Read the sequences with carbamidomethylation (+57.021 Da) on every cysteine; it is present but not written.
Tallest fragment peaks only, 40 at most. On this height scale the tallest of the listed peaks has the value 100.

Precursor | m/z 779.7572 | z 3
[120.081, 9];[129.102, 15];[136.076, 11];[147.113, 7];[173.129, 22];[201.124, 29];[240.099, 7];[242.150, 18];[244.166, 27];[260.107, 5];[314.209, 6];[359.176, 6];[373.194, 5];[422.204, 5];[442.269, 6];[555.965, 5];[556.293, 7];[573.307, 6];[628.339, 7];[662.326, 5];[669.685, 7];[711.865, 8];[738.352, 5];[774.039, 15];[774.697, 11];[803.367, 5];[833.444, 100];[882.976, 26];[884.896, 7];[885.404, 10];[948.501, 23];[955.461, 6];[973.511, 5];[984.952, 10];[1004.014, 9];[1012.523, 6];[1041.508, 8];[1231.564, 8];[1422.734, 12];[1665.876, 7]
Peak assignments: 147.11 [y1], 244.17 [y2], 1665.88 [y15], 833.44 [y15^2], 882.98 [y16^2], 948.50 [y17^2], 1012.52 [y18^2], 201.12 [b2], 314.21 [b3], 442.27 [b4], 573.31 [b5], 129.10 [y1-18], 1004.01 [y18-17^2], 173.13 [a2], 242.15 [int. LQ], 260.11 [int. QM], 359.18 [int. QMV], 373.19 [int. LQM]
First choice: SLLQMVPLDEGTSERPLQVPK (very likely, 90%)
PTMs: none
Chemical formula: C102H173N27O33S
Monoisotopic mass: 2336.2410 Da
Backbone bonds with an ion: 7 of 20
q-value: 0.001
From protein: Inositol polyphosphate 5-phosphatase OCRL (Ocrl, Q6NVF0)
Taxon: Mus musculus

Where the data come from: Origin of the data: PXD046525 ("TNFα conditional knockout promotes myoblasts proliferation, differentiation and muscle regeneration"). Material from Mus musculus was analysed. The sample: material: primary myoblasts; genotype: floxed control (Tnf flox); time: 2 days differentiation; extract: nuclear protein fraction. For digestion, trypsin was used. Acquisition: HCD on Orbitrap Exploris 480.